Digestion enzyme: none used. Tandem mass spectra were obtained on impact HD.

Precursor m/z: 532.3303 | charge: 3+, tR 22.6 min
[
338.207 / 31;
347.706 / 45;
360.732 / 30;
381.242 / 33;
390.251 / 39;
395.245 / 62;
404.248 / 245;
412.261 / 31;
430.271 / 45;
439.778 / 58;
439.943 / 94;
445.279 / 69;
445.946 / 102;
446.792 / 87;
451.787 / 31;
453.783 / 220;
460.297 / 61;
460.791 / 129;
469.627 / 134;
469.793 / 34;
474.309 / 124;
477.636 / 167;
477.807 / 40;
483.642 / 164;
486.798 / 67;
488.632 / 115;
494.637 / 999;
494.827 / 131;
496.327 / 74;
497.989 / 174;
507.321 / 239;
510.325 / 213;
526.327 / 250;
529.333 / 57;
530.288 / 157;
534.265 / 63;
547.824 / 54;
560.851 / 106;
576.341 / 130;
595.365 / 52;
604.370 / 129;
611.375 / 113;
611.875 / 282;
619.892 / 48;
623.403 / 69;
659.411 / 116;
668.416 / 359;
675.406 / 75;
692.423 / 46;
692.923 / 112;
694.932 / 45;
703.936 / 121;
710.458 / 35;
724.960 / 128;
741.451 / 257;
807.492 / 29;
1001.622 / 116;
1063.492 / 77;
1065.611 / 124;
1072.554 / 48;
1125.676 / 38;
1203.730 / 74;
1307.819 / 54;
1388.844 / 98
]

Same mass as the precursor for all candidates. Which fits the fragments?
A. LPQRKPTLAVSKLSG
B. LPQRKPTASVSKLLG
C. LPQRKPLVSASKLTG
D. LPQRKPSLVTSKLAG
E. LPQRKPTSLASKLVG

Answer: D
The b and y ion matches total 6 for A, 6 for B, 7 for C, 16 for D and 6 for E.

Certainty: 0.99
Annotation:
m/z 338.207: y_7++
m/z 360.732: b_6++
m/z 395.245: b_7-H2O++
m/z 404.248: b_7++
m/z 430.271: internal TSKL
m/z 451.787: b_8-H2O++
m/z 460.791: b_8++
m/z 486.798: y_10++
m/z 494.637: y_14+++
m/z 510.325: b_9++
m/z 526.327: p-H2O+++
m/z 560.851: b_10++
m/z 576.341: y_6
m/z 595.365: b_11-H2O++
m/z 604.370: b_11++
m/z 619.892: y_12-H2O++
m/z 623.403: b_5
m/z 659.411: b_12-H2O++
m/z 668.416: b_12++
m/z 675.406: y_7
m/z 692.923: y_13++
m/z 724.960: b_13++
m/z 741.451: y_14++
m/z 807.492: b_7
m/z 1001.622: b_9-H2O